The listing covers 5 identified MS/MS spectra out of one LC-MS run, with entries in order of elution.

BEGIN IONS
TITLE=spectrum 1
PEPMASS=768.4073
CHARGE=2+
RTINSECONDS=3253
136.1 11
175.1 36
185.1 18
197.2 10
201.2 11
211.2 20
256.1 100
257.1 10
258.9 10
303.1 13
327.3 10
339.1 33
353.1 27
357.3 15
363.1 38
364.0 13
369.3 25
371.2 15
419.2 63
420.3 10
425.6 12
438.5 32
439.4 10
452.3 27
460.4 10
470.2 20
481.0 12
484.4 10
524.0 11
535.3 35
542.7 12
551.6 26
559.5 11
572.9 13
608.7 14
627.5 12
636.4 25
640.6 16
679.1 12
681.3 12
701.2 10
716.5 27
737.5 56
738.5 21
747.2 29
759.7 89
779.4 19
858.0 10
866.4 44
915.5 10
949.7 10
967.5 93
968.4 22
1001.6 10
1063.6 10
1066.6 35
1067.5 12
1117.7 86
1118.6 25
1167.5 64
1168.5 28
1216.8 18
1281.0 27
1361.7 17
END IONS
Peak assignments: 175.1 = y1 | 303.1 = b2-NH3 | 419.2 = y3 or b3 | 559.5 = y10^2+ or b10^2+ | 608.7 = y11^2+ | 681.3 = b12^2+ | 759.7 = precursor-H2O^2+ | 779.4 = y7 | 1117.7 = y10 | 1118.6 = y10 iso1 | 1216.8 = y11 | 1361.7 = b12
Best hit: YRVPQLSTGDMLR
How sure: 85%
Elemental formula: C66H110N20O20S; Theoretical neutral mass: 1534.7926 Da; Share of listed intensity explained: 25%; Bonds covered: 4 of 12; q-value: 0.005; Stretches of unproven order: Y1-R2, P4-L6, S7-L12

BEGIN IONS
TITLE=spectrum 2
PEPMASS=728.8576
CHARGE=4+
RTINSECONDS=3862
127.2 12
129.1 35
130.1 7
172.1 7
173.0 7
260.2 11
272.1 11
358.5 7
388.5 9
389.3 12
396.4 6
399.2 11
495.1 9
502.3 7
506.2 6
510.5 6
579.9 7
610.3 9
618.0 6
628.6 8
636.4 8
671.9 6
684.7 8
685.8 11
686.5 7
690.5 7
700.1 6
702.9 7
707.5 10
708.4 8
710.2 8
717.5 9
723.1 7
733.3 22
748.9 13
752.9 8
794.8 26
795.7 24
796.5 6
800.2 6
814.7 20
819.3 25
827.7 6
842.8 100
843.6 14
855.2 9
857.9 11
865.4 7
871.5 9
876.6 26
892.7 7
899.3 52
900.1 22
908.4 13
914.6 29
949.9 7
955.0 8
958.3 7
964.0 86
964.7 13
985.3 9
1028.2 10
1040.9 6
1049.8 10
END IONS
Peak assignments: 129.1 = y1-H2O | 173.0 = b2 | 388.5 = y3 | 610.3 = y11^2+ | 636.4 = y5 | 707.5 = y6 | 733.3 = y20^3+ | 842.8 = b24^3+ | 985.3 = y18^2+ | 1049.8 = y19^2+
Best hit: GDNGDAWVEADGKKYSPSQISAFTLQK
How sure: 90%
Elemental formula: C128H194N34O44; Theoretical neutral mass: 2911.3988 Da; Share of listed intensity explained: 24%; Bonds covered: 8 of 26; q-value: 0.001; Stretches of unproven order: G1-D2, N3-W7, A10-S16, P17-S21, F23-T24, L25-K27

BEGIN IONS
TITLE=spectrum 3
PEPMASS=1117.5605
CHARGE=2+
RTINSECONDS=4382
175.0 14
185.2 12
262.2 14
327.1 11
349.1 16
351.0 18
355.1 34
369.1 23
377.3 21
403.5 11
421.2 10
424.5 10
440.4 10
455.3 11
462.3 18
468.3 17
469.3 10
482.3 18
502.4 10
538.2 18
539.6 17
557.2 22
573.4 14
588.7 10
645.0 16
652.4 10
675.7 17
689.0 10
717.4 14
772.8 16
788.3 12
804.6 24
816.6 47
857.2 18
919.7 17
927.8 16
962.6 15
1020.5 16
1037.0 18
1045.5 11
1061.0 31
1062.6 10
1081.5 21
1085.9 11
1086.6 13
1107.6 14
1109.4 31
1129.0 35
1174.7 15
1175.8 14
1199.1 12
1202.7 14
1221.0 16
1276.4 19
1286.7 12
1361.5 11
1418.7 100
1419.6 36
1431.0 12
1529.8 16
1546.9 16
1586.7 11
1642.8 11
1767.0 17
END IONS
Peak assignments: 175.0 = y1 | 369.1 = b4 | 440.4 = a5 | 468.3 = b5 | 804.6 = y7 | 816.6 = b8 | 919.7 = y8 | 1020.5 = y9 | 1061.0 = y20^2+ | 1107.6 = y10 | 1202.7 = y11-H2O | 1418.7 = y13 | 1419.6 = y13 iso1 | 1431.0 = b14 | 1529.8 = y14-NH3 | 1546.9 = y14 | 1767.0 = y16
Best hit: IPSAVGYQPTLSTDMGALQER
How sure: 99%
Elemental formula: C96H156N26O33S; Theoretical neutral mass: 2233.1049 Da; Share of listed intensity explained: 37%; Bonds covered: 10 of 20; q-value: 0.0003; Stretches of unproven order: P2-A4, G6-Y7, P9-L11, M15-E20

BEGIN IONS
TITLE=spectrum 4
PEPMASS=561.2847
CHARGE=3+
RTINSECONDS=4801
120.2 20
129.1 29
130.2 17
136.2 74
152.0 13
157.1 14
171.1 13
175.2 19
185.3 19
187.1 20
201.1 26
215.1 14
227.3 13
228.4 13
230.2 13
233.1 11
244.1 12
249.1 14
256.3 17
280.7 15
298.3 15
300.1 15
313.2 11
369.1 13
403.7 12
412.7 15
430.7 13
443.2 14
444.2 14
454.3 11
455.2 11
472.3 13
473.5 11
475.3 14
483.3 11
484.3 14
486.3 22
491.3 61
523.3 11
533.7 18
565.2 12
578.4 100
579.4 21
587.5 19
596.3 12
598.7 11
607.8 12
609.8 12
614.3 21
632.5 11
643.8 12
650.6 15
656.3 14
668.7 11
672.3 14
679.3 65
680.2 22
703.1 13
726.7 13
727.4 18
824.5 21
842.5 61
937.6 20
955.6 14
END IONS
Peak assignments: 129.1 = b2 | 136.2 = imm. Y | 157.1 = y1-H2O | 175.2 = y1 | 244.1 = b3 | 472.3 = b5 | 491.3 = y5 | 578.4 = y6 | 579.4 = y6 iso1 | 587.5 = b12-H2O^2+ | 596.3 = b7-H2O or b12^2+ | 614.3 = b7 | 679.3 = y7 | 680.2 = y7 iso1 | 727.4 = b8 | 842.5 = y8 | 955.6 = y9
Best hit: GADDLAAILYTSGTTGR
How sure: 99%
Elemental formula: C71H116N20O27; Theoretical neutral mass: 1680.8319 Da; Share of listed intensity explained: 46%; Bonds covered: 10 of 16; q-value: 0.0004; Stretches of unproven order: G1-A2, D4-L5, G13-G16

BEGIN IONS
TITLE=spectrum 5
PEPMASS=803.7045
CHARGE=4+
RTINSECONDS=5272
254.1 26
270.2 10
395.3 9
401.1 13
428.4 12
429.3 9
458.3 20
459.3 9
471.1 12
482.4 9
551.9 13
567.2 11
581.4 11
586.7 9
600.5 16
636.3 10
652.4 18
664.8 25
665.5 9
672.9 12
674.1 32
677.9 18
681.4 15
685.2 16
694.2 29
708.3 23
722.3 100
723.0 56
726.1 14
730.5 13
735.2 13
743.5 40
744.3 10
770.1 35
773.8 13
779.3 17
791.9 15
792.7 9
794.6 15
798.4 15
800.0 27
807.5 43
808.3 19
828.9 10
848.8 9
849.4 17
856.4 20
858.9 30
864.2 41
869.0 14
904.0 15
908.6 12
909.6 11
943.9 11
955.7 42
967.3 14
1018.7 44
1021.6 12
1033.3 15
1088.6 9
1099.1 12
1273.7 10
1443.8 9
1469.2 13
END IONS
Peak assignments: 254.1 = b3-H2O | 482.4 = b5 | 586.7 = y11^2+ or b12^2+ | 674.1 = y13^2+ | 722.3 = y14^2+ | 743.5 = b15^2+ | 770.1 = y23^3+ | 800.0 = b16^2+ | 828.9 = b17^2+ | 864.2 = y17^2+ | 1018.7 = b10 | 1099.1 = b23^2+ | 1443.8 = y14
Best hit: GTLLPRPGILPGDVVLGLPSSGVHSNGFSLVR
How sure: 90%
Elemental formula: C145H239N41O41; Theoretical neutral mass: 3210.7877 Da; Share of listed intensity explained: 32%; Bonds covered: 9 of 31; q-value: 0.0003; Stretches of unproven order: G1-P5, R6-I9, P11-V15, S20-V23, H24-R32

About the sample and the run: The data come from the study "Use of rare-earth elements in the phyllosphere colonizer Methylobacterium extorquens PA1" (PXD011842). The sample was obtained from Methylorubrum extorquens PA1. The sample: strain: PA1; material: bacterial cells. enzyme=trypsin. The measurements used Orbitrap Fusion as the mass spectrometer and HCD for fragmentation. Fragment m/z values are accurate only to about 0.5.